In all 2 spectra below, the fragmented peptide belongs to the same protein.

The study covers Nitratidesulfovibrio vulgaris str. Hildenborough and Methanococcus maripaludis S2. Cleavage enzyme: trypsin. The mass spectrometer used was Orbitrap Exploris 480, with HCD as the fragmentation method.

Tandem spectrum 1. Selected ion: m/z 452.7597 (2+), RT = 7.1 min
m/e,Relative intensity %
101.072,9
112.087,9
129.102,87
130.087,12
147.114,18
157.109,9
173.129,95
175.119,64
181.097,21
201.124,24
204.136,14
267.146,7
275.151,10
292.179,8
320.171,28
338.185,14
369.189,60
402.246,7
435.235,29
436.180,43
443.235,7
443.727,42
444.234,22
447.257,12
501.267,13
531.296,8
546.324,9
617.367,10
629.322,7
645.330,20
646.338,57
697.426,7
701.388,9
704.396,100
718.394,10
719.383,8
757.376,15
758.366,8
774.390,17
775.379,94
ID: TVSAVKDGK
Match probability: 99%
Interpreted peaks: 129.102 -> y1-H2O | 130.087 -> y1-NH3 | 147.114 -> y1 | 173.129 -> a2 | 201.124 -> b2 | 204.136 -> y2 | 447.257 -> y4 | 546.324 -> y5 | 617.367 -> y6 | 701.388 -> b7 | 704.396 -> y7

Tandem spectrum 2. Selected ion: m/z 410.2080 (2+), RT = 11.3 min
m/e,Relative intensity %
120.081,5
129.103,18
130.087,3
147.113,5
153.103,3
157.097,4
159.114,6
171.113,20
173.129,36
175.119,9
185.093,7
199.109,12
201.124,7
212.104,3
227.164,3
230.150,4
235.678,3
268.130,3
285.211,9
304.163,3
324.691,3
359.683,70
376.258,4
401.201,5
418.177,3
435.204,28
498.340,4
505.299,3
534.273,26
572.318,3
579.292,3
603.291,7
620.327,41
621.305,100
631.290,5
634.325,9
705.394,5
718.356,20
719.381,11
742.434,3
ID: TPSVMER
Match probability: 99%
Interpreted peaks: 157.097 -> int PS-CO | 171.113 -> a2 | 175.119 -> y1 | 185.093 -> int PS | 199.109 -> b2 | 268.130 -> b3-H2O | 304.163 -> y2 | 359.683 -> y6++ | 401.201 -> parent-H2O++ | 418.177 -> y3-NH3 | 435.204 -> y3 | 534.273 -> y4 | 603.291 -> y5-H2O | 621.305 -> y5 | 718.356 -> y6

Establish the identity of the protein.
Uncharacterized protein (MMP0489, Q6LZY4, Methanococcus maripaludis).

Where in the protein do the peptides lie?
TPSVMER (60-66), TVSAVKDGK (122-130).

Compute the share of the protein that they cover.
The peptides include 16 of the 153 residues of the protein (10%).